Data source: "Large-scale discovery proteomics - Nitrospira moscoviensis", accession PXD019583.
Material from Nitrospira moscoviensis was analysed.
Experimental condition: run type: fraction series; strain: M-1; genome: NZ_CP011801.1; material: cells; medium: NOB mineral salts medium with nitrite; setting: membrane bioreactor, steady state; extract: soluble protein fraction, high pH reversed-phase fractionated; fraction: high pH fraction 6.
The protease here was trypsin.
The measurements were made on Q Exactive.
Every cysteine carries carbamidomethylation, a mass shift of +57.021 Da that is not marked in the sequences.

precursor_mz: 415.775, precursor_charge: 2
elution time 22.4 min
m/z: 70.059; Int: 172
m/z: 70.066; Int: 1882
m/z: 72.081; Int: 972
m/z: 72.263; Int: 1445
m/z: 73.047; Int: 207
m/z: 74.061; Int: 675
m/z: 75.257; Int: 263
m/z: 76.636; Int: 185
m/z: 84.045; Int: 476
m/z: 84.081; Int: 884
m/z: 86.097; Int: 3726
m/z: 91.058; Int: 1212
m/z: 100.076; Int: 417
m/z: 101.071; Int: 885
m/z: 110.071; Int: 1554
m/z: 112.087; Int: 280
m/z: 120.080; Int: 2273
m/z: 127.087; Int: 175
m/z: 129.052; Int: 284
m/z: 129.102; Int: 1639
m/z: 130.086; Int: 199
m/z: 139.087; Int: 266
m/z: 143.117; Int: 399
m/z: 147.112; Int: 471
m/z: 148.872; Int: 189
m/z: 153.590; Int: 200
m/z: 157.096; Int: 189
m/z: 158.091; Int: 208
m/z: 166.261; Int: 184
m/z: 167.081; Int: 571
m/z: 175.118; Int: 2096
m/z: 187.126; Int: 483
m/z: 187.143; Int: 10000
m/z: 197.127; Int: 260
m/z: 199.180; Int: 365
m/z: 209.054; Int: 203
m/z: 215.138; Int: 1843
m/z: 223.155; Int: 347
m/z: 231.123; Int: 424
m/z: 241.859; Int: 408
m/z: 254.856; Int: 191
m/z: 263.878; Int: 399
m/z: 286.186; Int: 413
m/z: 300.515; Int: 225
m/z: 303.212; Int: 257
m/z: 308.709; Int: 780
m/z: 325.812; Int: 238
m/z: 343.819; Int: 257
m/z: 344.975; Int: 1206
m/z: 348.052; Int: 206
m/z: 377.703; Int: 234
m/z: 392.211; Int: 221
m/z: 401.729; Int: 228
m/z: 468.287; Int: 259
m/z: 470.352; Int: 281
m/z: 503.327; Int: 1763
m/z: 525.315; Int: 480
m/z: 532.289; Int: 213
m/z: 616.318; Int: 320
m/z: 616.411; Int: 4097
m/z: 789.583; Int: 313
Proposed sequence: TILSLKR - probable, 90%
Elemental formula: C37H71N11O10
Calculated mass: 829.5385 Da
From protein: Metal-dependent carboxypeptidase (NITMOv2_0918, A0A0K2G9S9)
Location: 144-150
Precursor neutral mass: 829.535 Da
Residues whose order the peaks leave open: T1-I2, S4-L5
Fragment matches:
m/z: 70.059; Int: 172 [n/a]
m/z: 70.066; Int: 1882 [n/a]
m/z: 72.081; Int: 972 [n/a]
m/z: 72.263; Int: 1445 [n/a]
m/z: 73.047; Int: 207 [n/a]
m/z: 74.061; Int: 675 [a1]
m/z: 75.257; Int: 263 [n/a]
m/z: 76.636; Int: 185 [n/a]
m/z: 84.045; Int: 476 [n/a]
m/z: 84.081; Int: 884 [imm K-NH3]
m/z: 86.097; Int: 3726 [imm L/I]
m/z: 91.058; Int: 1212 [n/a]
m/z: 100.076; Int: 417 [n/a]
m/z: 101.071; Int: 885 [n/a]
m/z: 110.071; Int: 1554 [n/a]
m/z: 112.087; Int: 280 [imm R-NH3]
m/z: 120.080; Int: 2273 [n/a]
m/z: 127.087; Int: 175 [n/a]
m/z: 129.052; Int: 284 [n/a]
m/z: 129.102; Int: 1639 [n/a]
m/z: 130.086; Int: 199 [n/a]
m/z: 139.087; Int: 266 [n/a]
m/z: 143.117; Int: 399 [n/a]
m/z: 147.112; Int: 471 [n/a]
m/z: 148.872; Int: 189 [n/a]
m/z: 153.590; Int: 200 [n/a]
m/z: 157.096; Int: 189 [n/a]
m/z: 158.091; Int: 208 [y1-NH3]
m/z: 166.261; Int: 184 [n/a]
m/z: 167.081; Int: 571 [n/a]
m/z: 175.118; Int: 2096 [y1]
m/z: 187.126; Int: 483 [n/a]
m/z: 187.143; Int: 10000 [a2]
m/z: 197.127; Int: 260 [b2-H2O]
m/z: 199.180; Int: 365 [n/a]
m/z: 209.054; Int: 203 [n/a]
m/z: 215.138; Int: 1843 [b2]
m/z: 223.155; Int: 347 [n/a]
m/z: 231.123; Int: 424 [n/a]
m/z: 241.859; Int: 408 [n/a]
m/z: 254.856; Int: 191 [n/a]
m/z: 263.878; Int: 399 [n/a]
m/z: 286.186; Int: 413 [y2-NH3]
m/z: 300.515; Int: 225 [n/a]
m/z: 303.212; Int: 257 [y2]
m/z: 308.709; Int: 780 [y5++]
m/z: 325.812; Int: 238 [n/a]
m/z: 343.819; Int: 257 [n/a]
m/z: 344.975; Int: 1206 [n/a]
m/z: 348.052; Int: 206 [n/a]
m/z: 377.703; Int: 234 [n/a]
m/z: 392.211; Int: 221 [n/a]
m/z: 401.729; Int: 228 [n/a]
m/z: 468.287; Int: 259 [n/a]
m/z: 470.352; Int: 281 [n/a]
m/z: 503.327; Int: 1763 [y4]
m/z: 525.315; Int: 480 [n/a]
m/z: 532.289; Int: 213 [n/a]
m/z: 616.318; Int: 320 [n/a]
m/z: 616.411; Int: 4097 [y5]
m/z: 789.583; Int: 313 [n/a]